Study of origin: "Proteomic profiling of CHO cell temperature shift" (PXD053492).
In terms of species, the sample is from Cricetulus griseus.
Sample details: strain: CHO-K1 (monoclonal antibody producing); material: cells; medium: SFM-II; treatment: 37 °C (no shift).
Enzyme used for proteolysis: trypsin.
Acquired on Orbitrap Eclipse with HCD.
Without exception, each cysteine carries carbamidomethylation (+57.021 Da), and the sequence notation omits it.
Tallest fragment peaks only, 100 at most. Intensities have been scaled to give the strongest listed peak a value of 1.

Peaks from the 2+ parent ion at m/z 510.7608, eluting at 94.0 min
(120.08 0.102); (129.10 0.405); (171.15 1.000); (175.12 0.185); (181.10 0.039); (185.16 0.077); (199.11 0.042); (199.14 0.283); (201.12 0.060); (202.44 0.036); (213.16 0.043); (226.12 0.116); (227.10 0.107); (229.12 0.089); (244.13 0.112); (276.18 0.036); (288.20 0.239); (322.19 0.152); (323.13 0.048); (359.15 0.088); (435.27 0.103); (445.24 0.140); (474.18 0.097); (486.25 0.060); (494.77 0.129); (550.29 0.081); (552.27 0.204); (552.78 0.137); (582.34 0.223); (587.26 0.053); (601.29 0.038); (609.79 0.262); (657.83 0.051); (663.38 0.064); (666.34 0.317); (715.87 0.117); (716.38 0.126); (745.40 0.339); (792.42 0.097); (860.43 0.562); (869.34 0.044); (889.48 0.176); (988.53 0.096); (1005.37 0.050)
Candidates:
- MPELFDIR, probability 0.99
PTMs: none; Elemental formula: C46H73N11O13S; Monoisotopic mass: 1019.5110 Da; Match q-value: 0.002; Order not fixed by the main ion series: F5-D6
Peak labels: {"imm F": 120.08, "y1+": 175.12, "y2+": 288.20, "y7++": 445.24, "y4+": 550.29, "y5+": 663.38, "y6+": 792.42, "y7+": 889.48}